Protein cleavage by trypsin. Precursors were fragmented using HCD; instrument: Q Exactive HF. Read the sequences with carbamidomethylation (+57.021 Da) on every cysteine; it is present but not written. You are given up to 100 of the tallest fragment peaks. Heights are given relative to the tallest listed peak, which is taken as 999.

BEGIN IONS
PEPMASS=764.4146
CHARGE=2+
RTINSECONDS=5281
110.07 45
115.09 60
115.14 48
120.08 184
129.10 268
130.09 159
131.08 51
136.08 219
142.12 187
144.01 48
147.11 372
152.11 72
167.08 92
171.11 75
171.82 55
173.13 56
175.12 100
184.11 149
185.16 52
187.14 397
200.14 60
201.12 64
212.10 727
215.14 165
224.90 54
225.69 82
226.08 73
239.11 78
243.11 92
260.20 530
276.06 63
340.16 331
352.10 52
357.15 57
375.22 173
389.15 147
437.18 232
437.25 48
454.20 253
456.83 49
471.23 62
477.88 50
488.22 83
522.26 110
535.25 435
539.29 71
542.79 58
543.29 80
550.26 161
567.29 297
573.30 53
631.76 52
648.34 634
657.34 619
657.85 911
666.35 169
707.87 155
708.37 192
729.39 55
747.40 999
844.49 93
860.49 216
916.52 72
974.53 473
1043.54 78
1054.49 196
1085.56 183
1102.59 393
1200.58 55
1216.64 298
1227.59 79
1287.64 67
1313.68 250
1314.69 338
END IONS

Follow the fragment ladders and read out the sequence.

Precursor m/z 764.4146, charge 2+, neutral mass 1526.815 Da.

From a start of water plus a proton (19.018), the y ions read from the C-terminal end:
y1 147.11: +128.09 = K
y2 260.20: +113.09 = L/I
y3 375.22: +115.02 = D
y4 535.25: +160.03 = C(+57.02)
y5 648.34: +113.09 = L/I
y6 747.40: +99.06 = V
y7 860.49: +113.09 = L/I
y8 974.53: +114.04 = N
y9 1102.59: +128.06 = Q
y10 1216.64: +114.05 = N
y11 1313.68: +97.04 = P
From the final y ion to the full peptide (MH+): 214.14 = a mass that would fit L/I + T

Together the steps give {214.14}PNQNLVLCDLK, with each open stretch written as its mass. Any L could be I.

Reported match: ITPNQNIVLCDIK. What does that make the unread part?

214.14: IT, 214.132 by calculation
The whole peptide comes to 1526.813 Da, against 1526.815 measured.

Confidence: 0.99
Peak assignments:
147.11  y1+
260.20  y2+
375.22  y3+
535.25  y4+
648.34  y5+
747.40  y6+
860.49  y7+
974.53  y8+
1102.59  y9+
1216.64  y10+
1313.68  y11+
657.34  y11++
707.87  y12++
215.14  b2+
129.10  y1-H2O+
130.09  y1-NH3+
729.39  y6-H2O+
1085.56  y9-NH3+
542.79  y9-H2O++
187.14  a2+
184.11  int(PN-CO)
212.10  int(PN)
243.11  int(NQ)
276.06  int(CD)
340.16  int(PNQ)
357.15  int(NQN)
389.15  int(LCD)
454.20  int(PNQN)
488.22  int(VLCD)
567.29  int(PNQNI)
666.35  int(PNQNIV)
657.85  y11++ isotope
708.37  y12++ isotope
1314.69  y11+ isotope